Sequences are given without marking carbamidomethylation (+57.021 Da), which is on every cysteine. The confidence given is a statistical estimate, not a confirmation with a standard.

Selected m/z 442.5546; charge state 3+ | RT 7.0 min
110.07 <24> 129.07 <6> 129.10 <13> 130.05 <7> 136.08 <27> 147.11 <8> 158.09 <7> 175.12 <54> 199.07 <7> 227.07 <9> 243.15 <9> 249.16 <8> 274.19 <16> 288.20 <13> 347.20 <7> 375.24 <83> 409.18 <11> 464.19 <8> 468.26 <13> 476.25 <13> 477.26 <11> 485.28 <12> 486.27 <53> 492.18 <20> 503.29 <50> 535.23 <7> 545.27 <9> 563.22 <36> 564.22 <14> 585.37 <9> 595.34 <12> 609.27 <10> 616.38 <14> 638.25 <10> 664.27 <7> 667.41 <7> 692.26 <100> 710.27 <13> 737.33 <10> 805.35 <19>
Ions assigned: 692.26 -> b6-H2O; 375.24 -> y3; 175.12 -> y1; 486.27 -> y4-NH3; 503.29 -> y4; 563.22 -> b5-H2O; 110.07 -> H immonium; 492.18 -> b4-H2O; 805.35 -> b7-H2O; 274.19 -> y2; 616.38 -> y5; 710.27 -> b6; 468.26 -> y8-H2O++; 485.28 -> y4-H2O; 477.26 -> y8++; 243.15 -> y4-H2O++; 227.07 -> b2-H2O; 158.09 -> y1-NH3
Peptide call: EDQHAELQTVR (near certain)
Theoretical neutral mass: 1324.6371 Da
Precursor mass error: +3.6 ppm
Matched intensity: 71%
Residues the ladder does not order: E1-Q3, H4-E6

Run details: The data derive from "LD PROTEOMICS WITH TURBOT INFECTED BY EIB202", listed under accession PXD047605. The sample was obtained from Scophthalmus maximus. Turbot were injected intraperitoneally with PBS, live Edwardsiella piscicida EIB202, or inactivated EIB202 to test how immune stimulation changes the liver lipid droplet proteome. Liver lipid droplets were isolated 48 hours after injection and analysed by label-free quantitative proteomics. Conditions of this sample: material: liver lipid droplets; time: 48 hours post-injection; treatment: PBS injection (control). Peptides were generated by digestion with trypsin. Instrument = Q Exactive HF; fragmentation = HCD.